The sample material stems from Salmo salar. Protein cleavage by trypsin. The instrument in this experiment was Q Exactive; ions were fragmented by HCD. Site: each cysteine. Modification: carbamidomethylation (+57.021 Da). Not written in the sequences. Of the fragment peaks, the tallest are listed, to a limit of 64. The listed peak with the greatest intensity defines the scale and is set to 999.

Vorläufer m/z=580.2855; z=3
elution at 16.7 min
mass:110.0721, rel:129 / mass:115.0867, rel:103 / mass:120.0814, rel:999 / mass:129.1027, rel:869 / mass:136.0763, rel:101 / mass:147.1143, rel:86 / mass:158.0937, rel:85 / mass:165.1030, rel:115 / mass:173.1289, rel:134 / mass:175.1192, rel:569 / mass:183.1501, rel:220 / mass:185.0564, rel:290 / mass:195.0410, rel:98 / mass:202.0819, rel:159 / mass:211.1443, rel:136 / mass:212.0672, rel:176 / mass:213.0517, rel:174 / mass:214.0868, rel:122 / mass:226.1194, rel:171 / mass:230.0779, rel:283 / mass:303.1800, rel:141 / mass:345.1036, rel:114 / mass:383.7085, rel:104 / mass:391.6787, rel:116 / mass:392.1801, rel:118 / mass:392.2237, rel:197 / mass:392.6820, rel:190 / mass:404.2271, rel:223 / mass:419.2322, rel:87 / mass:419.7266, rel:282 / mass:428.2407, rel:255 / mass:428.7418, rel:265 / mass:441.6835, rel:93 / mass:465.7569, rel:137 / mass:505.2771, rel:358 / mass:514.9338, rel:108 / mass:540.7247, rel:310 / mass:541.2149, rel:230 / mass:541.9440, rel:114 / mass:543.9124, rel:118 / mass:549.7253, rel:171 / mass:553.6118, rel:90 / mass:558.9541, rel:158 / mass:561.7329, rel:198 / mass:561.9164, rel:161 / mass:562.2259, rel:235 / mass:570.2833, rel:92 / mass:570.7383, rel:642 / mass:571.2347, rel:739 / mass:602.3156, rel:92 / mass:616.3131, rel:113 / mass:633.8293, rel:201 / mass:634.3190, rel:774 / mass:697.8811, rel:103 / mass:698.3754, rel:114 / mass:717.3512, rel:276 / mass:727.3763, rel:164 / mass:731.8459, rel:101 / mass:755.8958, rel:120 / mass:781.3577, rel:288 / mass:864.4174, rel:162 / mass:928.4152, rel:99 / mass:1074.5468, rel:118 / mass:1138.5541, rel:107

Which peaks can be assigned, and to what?
y1 175.1192, y2 303.1800, y3 404.2271, y4 505.2771, y5 634.3190, y6 781.3577, y7 928.4152, y9 1138.5541, y10(2+) 633.8293, y11(2+) 697.8811, y13(3+) 541.9440, b2 230.0779, b3 345.1036, y1-17 158.0937, y5-18 616.3131, y6-64 717.3512, b2-18 212.0672, b2-17 213.0517, a2 202.0819, precursor-64(3+) 558.9541, immonium F 120.0814

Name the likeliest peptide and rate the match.
DNDKKPIFM(+15.99)ETTQR
Estimated probability: 0.99